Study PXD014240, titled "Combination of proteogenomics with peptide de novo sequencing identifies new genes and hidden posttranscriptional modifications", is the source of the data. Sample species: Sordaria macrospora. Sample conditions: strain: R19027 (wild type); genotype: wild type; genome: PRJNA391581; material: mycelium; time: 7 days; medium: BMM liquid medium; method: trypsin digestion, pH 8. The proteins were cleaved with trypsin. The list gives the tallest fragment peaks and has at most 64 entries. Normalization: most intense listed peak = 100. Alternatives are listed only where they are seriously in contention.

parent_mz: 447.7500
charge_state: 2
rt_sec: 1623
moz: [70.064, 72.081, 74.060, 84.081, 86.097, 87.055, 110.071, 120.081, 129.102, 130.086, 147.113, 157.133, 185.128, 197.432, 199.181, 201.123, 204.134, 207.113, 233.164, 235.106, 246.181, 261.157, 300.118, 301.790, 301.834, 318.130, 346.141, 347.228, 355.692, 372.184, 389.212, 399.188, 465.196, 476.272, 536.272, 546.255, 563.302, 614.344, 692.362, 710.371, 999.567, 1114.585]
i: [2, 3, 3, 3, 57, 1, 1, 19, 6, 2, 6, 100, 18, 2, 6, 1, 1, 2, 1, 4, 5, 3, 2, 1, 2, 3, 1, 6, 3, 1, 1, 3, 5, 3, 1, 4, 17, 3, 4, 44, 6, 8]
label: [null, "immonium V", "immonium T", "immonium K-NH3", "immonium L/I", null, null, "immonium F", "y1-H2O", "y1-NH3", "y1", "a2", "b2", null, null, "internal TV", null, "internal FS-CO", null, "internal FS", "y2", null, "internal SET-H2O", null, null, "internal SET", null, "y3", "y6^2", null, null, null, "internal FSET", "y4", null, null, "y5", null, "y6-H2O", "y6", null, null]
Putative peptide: AIFSETVK 99%
Precursor mass error: -0.4 ppm | Share of listed intensity explained: 87% | Bond coverage: 6 of 7 | Protein match: Heat shock protein 60 (SMACR_02337, A0A8S8ZTK5) | Position in protein: 121-128 | Neutral mass: 893.485 Da | Order taken from the database: A1-I2